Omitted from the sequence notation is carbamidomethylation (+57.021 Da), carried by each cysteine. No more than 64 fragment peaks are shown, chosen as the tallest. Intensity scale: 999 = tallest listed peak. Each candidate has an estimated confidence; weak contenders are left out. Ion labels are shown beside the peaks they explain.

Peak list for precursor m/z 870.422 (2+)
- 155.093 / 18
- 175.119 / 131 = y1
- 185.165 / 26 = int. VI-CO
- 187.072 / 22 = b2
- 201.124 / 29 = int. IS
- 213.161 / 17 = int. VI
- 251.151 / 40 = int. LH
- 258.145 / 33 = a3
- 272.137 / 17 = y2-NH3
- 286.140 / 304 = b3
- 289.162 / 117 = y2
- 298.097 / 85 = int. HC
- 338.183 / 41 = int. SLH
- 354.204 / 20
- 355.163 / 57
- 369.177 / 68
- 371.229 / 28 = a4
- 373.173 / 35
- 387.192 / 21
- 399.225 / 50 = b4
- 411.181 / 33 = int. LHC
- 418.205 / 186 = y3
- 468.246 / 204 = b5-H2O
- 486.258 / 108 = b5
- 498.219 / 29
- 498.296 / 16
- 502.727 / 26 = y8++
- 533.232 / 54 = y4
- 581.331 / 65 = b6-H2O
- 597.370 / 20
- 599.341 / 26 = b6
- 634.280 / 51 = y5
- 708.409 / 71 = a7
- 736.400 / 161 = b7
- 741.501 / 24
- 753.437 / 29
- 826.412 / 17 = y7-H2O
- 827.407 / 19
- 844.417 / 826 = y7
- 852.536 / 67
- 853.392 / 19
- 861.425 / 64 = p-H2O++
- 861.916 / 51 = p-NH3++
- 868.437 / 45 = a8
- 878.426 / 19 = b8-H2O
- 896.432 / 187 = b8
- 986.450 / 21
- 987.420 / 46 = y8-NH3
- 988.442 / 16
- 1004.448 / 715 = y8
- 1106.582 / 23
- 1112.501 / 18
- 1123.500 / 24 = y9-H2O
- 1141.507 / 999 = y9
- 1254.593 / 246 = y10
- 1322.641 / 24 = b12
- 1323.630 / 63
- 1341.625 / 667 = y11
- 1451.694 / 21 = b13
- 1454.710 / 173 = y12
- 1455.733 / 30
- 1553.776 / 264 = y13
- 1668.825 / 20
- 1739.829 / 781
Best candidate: ADVISLHCPLTDENR
Conf.: 0.99
Theoretical neutral mass: 1738.8308 Da; Cleavages seen: 12 of 14; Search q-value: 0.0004; Neutral mass: 1738.829 Da

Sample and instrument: Biological source: Enterobacter cloacae. The sample: strain: ATCC 23355; material: cell lysate; extract: streptavidin enrichment of click-labelled proteins. For digestion, trypsin was used. These spectra were measured on Q Exactive Plus. Charge deconvolution was applied to those fragments whose charge was readable.